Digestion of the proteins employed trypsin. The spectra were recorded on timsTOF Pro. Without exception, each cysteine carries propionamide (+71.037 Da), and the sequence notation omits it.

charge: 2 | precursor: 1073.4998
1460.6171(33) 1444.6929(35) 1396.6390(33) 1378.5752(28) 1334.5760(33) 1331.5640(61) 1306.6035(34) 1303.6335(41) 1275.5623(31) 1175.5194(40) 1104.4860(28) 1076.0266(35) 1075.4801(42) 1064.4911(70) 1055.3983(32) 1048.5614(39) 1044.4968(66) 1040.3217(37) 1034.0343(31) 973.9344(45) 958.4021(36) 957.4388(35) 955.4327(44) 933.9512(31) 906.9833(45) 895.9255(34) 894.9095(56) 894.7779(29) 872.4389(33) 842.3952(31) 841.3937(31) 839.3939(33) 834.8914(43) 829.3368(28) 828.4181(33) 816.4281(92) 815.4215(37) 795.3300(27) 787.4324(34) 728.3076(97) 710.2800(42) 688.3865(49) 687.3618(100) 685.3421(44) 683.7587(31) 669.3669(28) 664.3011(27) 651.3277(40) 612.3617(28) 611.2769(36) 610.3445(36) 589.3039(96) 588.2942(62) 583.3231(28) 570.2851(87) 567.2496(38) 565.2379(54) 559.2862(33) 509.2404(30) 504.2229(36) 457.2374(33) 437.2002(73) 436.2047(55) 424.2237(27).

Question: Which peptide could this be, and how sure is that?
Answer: ISASTQVQGGDFNLYENM[Oxidation]R, near certain

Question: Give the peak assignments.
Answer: b7+ (687.3618), y5+ (728.3076), b6-H2O+ (570.2851), precursor-H2O++ (1064.4911), b11+ (1044.4968), b6+ (588.2942), y11+ (1331.5640), y3+ (436.2047), y4+ (565.2379), y7+ (955.4327), y14-H2O++ (834.8914), y5-H2O+ (710.2800), b8+ (815.4215), a8+ (787.4324), internal-TQVQ (457.2374), b9+ (872.4389), y6+ (841.3937), y6+ M+1 (842.3952), b7-H2O+ (669.3669), y5-CH4SO+ (664.3011)